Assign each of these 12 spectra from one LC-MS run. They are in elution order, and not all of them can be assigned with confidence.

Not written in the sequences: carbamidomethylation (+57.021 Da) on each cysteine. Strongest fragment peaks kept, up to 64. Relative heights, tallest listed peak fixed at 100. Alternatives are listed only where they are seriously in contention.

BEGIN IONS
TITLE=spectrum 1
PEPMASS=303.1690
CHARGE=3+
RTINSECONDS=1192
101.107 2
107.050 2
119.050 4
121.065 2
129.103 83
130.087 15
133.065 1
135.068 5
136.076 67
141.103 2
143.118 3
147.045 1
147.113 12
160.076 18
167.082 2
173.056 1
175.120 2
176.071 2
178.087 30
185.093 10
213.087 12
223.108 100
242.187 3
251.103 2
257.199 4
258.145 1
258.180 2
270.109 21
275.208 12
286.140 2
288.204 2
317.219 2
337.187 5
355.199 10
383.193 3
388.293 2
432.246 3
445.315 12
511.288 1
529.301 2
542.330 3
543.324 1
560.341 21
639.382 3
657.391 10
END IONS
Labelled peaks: no assignments
Interpretation: no peptide assigned

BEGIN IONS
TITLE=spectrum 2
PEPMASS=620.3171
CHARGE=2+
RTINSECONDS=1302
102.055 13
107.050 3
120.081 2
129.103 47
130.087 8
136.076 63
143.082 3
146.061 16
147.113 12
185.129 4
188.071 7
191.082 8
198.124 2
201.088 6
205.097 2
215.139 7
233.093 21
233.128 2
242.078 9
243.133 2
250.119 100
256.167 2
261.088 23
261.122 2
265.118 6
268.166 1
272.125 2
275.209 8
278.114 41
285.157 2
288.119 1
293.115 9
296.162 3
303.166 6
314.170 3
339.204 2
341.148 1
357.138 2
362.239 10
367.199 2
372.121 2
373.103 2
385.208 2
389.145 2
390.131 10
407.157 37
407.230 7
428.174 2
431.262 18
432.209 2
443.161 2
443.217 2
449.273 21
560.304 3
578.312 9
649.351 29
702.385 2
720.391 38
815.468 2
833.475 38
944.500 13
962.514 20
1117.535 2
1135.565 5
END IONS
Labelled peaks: 147.113: y1 +K | 275.209: y2 +K | 362.239: y3 +S | 449.273: y4 +S | 578.312: y5 +E | 649.351: y6 +A | 720.391: y7 +A | 833.475: y8 +L | 962.514: y9 +E | 278.114: b2 +NY | 407.157: b3 +E | 129.103: y1-H2O | 130.087: y1-NH3 | 431.262: y4-H2O | 560.304: y5-H2O | 702.385: y7-H2O | 815.468: y8-H2O | 944.500: y9-H2O | 261.088: b2-NH3 | 389.145: b3-H2O | 390.131: b3-NH3 | 250.119: a2 | 143.082: int AA | 185.129: int LA | 201.088: int AE | 215.139: int EL-CO | 243.133: int EL | 256.167: int LAA | 265.118: int YE-CO | 272.125: int AAE | 285.157: int SSK-H2O | 288.119: int AES | 293.115: int YE | 296.162: int ELA-H2O | 303.166: int SSK | 314.170: int ELA | 385.208: int ELAA | 432.209: int ESSK | 102.055: Imm-E | 136.076: Imm-Y
Interpretation: NYELAAESSKK
Conf.: 0.99
Other candidates: none in contention
From protein: Tetratricopeptide repeat protein (FUT82_07230, A0A0B7GUI4); Stretches of unproven order: N1-Y2

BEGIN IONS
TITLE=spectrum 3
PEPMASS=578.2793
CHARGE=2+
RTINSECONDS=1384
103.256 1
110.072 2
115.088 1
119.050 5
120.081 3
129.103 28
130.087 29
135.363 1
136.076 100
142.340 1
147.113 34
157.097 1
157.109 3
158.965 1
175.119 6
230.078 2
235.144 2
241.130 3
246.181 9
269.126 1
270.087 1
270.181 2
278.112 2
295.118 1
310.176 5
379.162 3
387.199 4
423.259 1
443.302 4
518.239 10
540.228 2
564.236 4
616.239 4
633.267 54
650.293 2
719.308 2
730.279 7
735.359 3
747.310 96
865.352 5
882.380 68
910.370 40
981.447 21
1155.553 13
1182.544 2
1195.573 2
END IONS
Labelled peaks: 147.113: y1 +K | 246.181: y2 +V | 387.199: b3 +RET | 518.239: b4 +M | 633.267: b5 +D | 747.310: b6 +N | 910.370: b7 +Y | 129.103: y1-H2O | 130.087: y1-NH3 | 269.126: b2-NH3 | 616.239: b5-NH3 | 730.279: b6-NH3 | 882.380: a7 | 1155.553: parent | 230.078: int DN | 278.112: int NY | 136.076: Imm-Y
Interpretation: RETMDNYVK
Conf.: 0.99
Other candidates: none in contention
Stretches of unproven order: R1-T3

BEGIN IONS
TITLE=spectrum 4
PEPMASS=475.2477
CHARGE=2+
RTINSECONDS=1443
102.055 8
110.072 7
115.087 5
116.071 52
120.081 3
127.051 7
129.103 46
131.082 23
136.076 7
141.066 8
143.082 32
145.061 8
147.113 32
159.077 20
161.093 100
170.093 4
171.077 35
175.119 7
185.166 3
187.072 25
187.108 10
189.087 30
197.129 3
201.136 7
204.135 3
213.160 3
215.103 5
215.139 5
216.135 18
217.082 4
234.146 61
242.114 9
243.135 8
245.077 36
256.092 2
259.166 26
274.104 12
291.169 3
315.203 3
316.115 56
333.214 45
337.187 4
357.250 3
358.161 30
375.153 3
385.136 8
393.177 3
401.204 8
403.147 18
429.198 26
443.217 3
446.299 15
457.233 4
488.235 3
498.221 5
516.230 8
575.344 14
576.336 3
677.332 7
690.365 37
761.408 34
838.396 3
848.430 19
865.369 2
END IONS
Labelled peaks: 147.113: y1 +K | 234.146: y2 +S | 333.214: y3 +V | 446.299: y4 +I | 575.344: y5 +E | 690.365: y6 +D | 761.408: y7 +A | 848.430: y8 +S | 189.087: b2 +TS | 375.153: b4 +AD | 129.103: y1-H2O | 216.135: y2-H2O | 315.203: y3-H2O | 215.139: y4-NH3^2 | 171.077: b2-H2O | 242.114: b3-H2O | 161.093: a2 | 131.082: int SA-CO | 141.066: int SA-H2O | 159.077: int SA | 185.166: int IV-CO | 187.072: int AD | 187.108: int VS | 213.160: int IV | 217.082: int DE-CO | 243.135: int EI | 245.077: int DE | 256.092: int SAD-H2O | 274.104: int SAD | 316.115: int ADE | 358.161: int DEI | 403.147: int SADE | 429.198: int ADEI | 457.233: int DEIV | 102.055: Imm-E
Interpretation: TSADEIVSK
Conf.: 0.99
Other candidates: none in contention
From protein: NAD(P)-dependent oxidoreductase (ykwC, A0A0B7GUF0); Stretches of unproven order: none

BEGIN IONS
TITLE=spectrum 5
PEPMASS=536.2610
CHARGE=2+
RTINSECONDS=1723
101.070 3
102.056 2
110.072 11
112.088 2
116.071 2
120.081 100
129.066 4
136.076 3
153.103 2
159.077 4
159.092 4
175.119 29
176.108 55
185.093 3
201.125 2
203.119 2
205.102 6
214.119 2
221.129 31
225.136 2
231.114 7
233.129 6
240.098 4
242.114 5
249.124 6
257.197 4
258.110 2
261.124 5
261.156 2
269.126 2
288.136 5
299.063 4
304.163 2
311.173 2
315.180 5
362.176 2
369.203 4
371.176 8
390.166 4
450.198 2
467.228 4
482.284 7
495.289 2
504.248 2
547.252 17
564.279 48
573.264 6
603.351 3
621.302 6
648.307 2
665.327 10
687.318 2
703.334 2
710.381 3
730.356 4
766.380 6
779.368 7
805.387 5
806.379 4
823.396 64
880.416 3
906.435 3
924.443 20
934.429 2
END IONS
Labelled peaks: 175.119: y1 +R | 304.163: y2 +E | 467.228: y3 +Y | 564.279: y4 +P | 665.327: y5 +T | 766.380: y6 +T | 823.396: y7 +G | 924.443: y8 +T | 249.124: b2 +FT | 450.198: y3-NH3 | 547.252: y4-NH3 | 648.307: y5-NH3 | 805.387: y7-H2O | 906.435: y8-H2O | 231.114: b2-H2O | 288.136: b3-H2O | 221.129: a2 | 159.077: int TG | 233.129: int PY-CO | 261.124: int PY | 390.166: int PYE | 102.056: Imm-E | 112.088: Imm-R-NH3 | 120.081: Imm-F | 136.076: Imm-Y
Interpretation: FTGTTPYER
Conf.: 0.99
Other candidates: none in contention
Stretches of unproven order: none

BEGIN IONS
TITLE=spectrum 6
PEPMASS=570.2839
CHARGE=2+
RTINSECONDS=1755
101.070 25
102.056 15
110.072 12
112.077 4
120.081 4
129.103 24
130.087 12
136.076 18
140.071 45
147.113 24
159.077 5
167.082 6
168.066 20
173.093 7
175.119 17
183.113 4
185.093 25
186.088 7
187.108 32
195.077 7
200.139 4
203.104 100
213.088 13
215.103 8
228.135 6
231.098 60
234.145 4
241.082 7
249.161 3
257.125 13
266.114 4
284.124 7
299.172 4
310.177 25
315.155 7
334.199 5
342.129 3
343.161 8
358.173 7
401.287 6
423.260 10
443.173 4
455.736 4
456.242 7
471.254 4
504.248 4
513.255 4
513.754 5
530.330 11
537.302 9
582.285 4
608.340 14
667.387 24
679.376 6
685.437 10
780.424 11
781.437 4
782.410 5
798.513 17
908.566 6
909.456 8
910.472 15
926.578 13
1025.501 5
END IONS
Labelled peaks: 147.113: y1 +K | 310.177: y2 +Y | 423.260: y3 +L | 537.302: y4 +N | 608.340: y5 +A | 679.376: y6 +A | 780.424: y7 +T | 231.098: b2 +TE | 129.103: y1-H2O | 130.087: y1-NH3 | 213.088: b2-H2O | 342.129: b3-H2O | 443.173: b4-H2O | 203.104: a2 | 257.125: int AAN | 299.172: int ANL | 358.173: int TAAN | 102.056: Imm-E | 136.076: Imm-Y
Interpretation: TEETAANLYK
Conf.: 0.99
Other candidates: none in contention
From protein: ABC transporter ATP-binding protein (FUT82_03055, A0A0B7GZ12); Stretches of unproven order: T1-E2
Further peaks fit a co-eluting peptide: DVQIVRPVSK/2 at m/z 570.84, with 215.103: b2 | 234.145: y2 | 343.161: b3 | 456.242: b4 | 685.437: y6 | 798.513: y7 | 926.578: y8

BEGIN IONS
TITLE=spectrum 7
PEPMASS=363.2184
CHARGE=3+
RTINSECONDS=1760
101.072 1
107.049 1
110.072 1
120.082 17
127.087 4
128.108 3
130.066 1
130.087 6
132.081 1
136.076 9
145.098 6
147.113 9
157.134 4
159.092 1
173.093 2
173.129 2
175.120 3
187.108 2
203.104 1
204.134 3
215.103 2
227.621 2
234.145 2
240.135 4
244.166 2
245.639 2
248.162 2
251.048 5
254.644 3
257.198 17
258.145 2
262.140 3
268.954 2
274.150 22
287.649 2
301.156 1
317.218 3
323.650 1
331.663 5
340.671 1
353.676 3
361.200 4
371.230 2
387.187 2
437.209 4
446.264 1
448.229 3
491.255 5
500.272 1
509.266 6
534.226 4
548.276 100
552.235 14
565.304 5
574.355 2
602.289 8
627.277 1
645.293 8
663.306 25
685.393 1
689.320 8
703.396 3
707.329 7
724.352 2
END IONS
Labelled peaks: 147.113: y1 +K | 204.134: y2 +G | 317.218: y3 +L | 446.264: y4 +E | 574.355: y5 +K | 703.396: y6 +E | 130.087: y1-NH3 | 187.108: y2-NH3 | 685.393: y6-H2O | 173.129: a2 | 244.166: a3
Interpretation: VTAIEKELGK
Conf.: 0.90
Other candidates: none in contention
From protein: Basic membrane protein (tpn39b, A0A0B7GTT8); Stretches of unproven order: V1-I4

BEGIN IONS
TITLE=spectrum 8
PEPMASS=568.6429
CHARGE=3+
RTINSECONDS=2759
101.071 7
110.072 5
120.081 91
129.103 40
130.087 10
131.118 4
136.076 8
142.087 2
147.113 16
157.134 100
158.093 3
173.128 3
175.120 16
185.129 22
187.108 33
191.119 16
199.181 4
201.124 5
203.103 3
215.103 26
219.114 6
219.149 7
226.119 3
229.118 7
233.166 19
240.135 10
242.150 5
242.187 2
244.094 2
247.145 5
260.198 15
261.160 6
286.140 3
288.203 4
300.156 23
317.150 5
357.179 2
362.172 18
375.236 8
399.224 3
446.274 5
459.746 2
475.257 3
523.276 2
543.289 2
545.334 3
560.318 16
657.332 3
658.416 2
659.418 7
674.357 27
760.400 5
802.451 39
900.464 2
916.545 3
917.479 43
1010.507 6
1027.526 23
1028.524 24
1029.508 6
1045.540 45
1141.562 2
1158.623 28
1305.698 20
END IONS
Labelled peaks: 175.120: y1 +R | 288.203: y2 +L | 375.236: y3 +S | 446.274: y4 +A | 560.318: y5 +N | 674.357: y6 +N | 802.451: y7 +K | 917.479: y8 +D | 1045.540: y9 +Q | 523.276: y9^2 | 1158.623: y10 +L | 1305.698: y11 +F | 760.400: y13^2 +DV | 185.129: b2 +AI | 300.156: b3 +D | 399.224: b4 +V | 158.093: y1-NH3 | 543.289: y5-NH3 | 657.332: y6-NH3 | 900.464: y8-NH3 | 1027.526: y9-H2O | 1028.524: y9-NH3 | 157.134: a2 | 173.128: int SL-CO | 187.108: int DV-CO | 201.124: int SL | 215.103: int DV | 219.149: int VF-CO | 229.118: int ID | 233.166: int FL-CO | 242.150: int LQ | 244.094: int QD | 247.145: int VF | 261.160: int FL | 357.179: int LQD | 362.172: int DVF | 475.257: int IDVF | 101.071: Imm-Q | 120.081: Imm-F
Interpretation: AIDVFLQDKNNASLR
Conf.: 0.99
Other candidates: none in contention
Stretches of unproven order: A1-I2

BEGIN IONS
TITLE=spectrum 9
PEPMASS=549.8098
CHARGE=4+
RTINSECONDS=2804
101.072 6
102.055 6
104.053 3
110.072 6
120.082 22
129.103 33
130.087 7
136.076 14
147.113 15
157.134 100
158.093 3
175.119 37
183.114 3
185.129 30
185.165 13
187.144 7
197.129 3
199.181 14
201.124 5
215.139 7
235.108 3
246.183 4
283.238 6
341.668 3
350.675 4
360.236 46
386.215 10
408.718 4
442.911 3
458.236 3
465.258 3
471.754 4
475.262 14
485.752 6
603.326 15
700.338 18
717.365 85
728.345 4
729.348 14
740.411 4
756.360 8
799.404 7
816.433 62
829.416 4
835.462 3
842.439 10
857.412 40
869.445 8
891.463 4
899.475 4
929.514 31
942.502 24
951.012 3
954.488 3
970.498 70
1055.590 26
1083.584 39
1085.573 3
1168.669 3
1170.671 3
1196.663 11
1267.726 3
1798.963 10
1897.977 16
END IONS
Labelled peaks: 175.119: y1 +R | 360.236: y3 +GK | 475.262: y4 +D | 603.326: y5 +Q | 717.365: y6 +N | 816.433: y7 +V | 408.718: y7^2 | 929.514: y8 +L | 465.258: y8^2 | 1170.671: y11 +GAI | 899.475: y17^2 | 185.129: b2 +AL | 1083.584: b11 | 158.093: y1-NH3 | 458.236: y4-NH3 | 700.338: y6-NH3 | 350.675: y6-NH3^2 | 799.404: y7-NH3 | 157.134: a2 | 1055.590: a11 | 187.144: int IT-CO | 197.129: int IT-H2O | 215.139: int IT | 101.072: Imm-Q | 102.055: Imm-E
Interpretation: ALITEGLRGDGAILVNQDGKR
Conf.: 0.99
Other candidates: none in contention
Stretches of unproven order: A1-L2, I3-T4, E5-D10, A12-I13, G19-K20

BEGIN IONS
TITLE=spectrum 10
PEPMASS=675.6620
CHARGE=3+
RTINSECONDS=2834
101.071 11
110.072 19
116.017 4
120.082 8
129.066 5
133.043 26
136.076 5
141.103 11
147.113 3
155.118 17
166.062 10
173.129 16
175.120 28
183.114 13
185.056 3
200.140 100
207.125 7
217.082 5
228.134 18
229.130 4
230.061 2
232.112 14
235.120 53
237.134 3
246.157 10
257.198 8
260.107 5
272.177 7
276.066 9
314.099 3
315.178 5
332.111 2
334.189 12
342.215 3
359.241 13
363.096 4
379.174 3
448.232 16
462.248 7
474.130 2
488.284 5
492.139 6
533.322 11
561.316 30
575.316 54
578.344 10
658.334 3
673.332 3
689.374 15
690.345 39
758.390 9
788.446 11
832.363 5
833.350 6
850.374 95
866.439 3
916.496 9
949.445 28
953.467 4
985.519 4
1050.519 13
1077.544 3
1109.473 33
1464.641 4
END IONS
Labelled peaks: 175.120: y1 +R | 246.157: y2 +A | 359.241: y3 +I | 488.284: y4 +E | 575.316: y5 +S | 690.345: y6 +D | 850.374: y7 +C | 949.445: y8 +V | 1109.473: y9 +C | 228.134: b2 +NI | 462.248: b4 +PH | 561.316: b5 +V | 788.446: b7 +NL | 916.496: b8 +Q | 229.130: y2-NH3 | 342.215: y3-NH3 | 832.363: y7-H2O | 833.350: y7-NH3 | 658.334: b6-NH3 | 200.140: a2 | 533.322: a5 | 207.125: int PH-CO | 217.082: int SE | 232.112: int CV-CO | 235.120: int PH | 237.134: int HV | 260.107: int CV | 276.066: int CD | 314.099: int DSE-H2O | 332.111: int DSE | 334.189: int PHV | 363.096: int CDS | 448.232: int PHVN | 492.139: int CDSE | 689.374: int PHVNLQ | 101.071: Imm-Q | 110.072: Imm-H | 133.043: Imm-C(cam)
Interpretation: NIPHVNLQCVCDSEIAR
Conf.: 0.99
Other candidates: none in contention
From protein: Nucleoside hydrolase (FUT82_09765, A0A0B7GSZ1); Stretches of unproven order: N1-I2, P3-H4, N6-L7

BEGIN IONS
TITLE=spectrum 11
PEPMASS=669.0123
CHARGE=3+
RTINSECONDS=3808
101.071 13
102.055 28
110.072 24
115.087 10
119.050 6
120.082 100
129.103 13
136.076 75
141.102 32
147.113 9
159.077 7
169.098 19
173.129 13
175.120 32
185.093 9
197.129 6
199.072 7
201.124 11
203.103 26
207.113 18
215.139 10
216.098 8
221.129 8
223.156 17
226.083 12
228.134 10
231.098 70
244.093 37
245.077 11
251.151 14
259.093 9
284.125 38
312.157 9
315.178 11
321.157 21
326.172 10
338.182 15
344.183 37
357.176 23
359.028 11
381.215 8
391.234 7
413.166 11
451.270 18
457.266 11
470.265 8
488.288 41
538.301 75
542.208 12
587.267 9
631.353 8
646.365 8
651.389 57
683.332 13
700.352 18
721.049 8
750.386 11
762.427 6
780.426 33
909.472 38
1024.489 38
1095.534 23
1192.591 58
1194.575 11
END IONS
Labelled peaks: 175.120: y1 +R | 338.182: y2 +Y | 451.270: y3 +I | 538.301: y4 +S | 651.389: y5 +I | 780.426: y6 +E | 909.472: y7 +E | 1024.489: y8 +D | 1095.534: y9 +A | 1192.591: y10 +P | 231.098: b2 +TE | 344.183: b3 +L | 457.266: b4 +I | 700.352: b6 +NE | 321.157: y2-NH3 | 762.427: y6-H2O | 326.172: b3-H2O | 683.332: b6-NH3 | 203.103: a2 | 141.102: int PA-CO | 169.098: int PA | 173.129: int IS-CO | 201.124: int IS | 216.098: int NE-CO | 226.083: int NE-H2O | 228.134: int IN | 244.093: int NE | 245.077: int DE | 259.093: int EE | 284.125: int PAD | 357.176: int INE | 413.166: int PADE | 470.265: int ELIN | 542.208: int PADEE | 102.055: Imm-E | 136.076: Imm-Y
Interpretation: TELINELPADEEISIYR
Conf.: 0.99
Other candidates: none in contention
From protein: Threonine--tRNA ligase (thrS, A0A0B7GZ01); Stretches of unproven order: T1-E2, N5-E6

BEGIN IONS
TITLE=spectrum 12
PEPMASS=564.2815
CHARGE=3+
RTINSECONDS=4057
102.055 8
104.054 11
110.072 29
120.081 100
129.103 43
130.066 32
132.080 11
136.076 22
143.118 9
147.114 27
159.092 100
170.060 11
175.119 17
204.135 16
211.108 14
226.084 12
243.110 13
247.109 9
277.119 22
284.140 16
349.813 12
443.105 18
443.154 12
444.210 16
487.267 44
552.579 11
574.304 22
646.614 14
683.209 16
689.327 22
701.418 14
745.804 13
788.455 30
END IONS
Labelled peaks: 147.114: y1 +K | 204.135: y2 +G | 487.267: y4 +PW | 574.304: y5 +S | 689.327: y6 +D | 277.119: b2 +FE | 129.103: y1-H2O | 243.110: int NQ | 284.140: int PW | 102.055: Imm-E | 120.081: Imm-F | 159.092: Imm-W
Interpretation: FENQALLWDSPWGK
Conf.: 0.90
Other candidates: none in contention
From protein: Cysteine--tRNA ligase (cysS, A0A0B7GS82); Stretches of unproven order: F1-E2, N3-W8, P11-W12

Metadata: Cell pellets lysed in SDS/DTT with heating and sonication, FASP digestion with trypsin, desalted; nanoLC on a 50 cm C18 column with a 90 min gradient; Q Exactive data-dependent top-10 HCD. The sample: material: cell pellet. The digesting enzyme was trypsin. The data come from Q Exactive.